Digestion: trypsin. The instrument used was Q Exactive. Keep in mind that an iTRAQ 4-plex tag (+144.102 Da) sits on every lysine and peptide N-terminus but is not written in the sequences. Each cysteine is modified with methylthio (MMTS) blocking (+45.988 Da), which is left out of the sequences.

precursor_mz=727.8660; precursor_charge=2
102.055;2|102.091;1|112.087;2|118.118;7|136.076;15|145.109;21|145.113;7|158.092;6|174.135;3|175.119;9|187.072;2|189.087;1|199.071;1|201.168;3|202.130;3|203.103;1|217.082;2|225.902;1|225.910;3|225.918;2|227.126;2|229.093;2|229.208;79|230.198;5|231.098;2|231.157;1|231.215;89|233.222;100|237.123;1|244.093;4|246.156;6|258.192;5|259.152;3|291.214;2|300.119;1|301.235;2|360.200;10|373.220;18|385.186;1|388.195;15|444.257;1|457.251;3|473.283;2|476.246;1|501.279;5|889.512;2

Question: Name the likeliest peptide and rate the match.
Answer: GGELVYTDTEAR
Posterior probability: 99%

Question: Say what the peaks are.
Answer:
* 175.119 = y(1)
* 246.156 = y(2)
* 476.246 = y(4)
* 202.130 = b(1)
* 259.152 = b(2)
* 388.195 = b(3)
* 501.279 = b(4)
* 158.092 = y(1)-NH3
* 174.135 = a(1)
* 231.157 = a(2)
* 360.200 = a(3)
* 473.283 = a(4)
* 102.055 = imm(E)
* 112.087 = imm(R-NH3)
* 136.076 = imm(Y)
* 145.109 = cleaved tag

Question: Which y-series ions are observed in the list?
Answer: y1, y2 and y4.

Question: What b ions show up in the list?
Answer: b1, b2, b3 and b4.

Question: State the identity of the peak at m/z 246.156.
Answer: m/z 246.156 is y(2): the last 2 residues (AR), charge 1+.

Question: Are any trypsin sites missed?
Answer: Zero missed sites.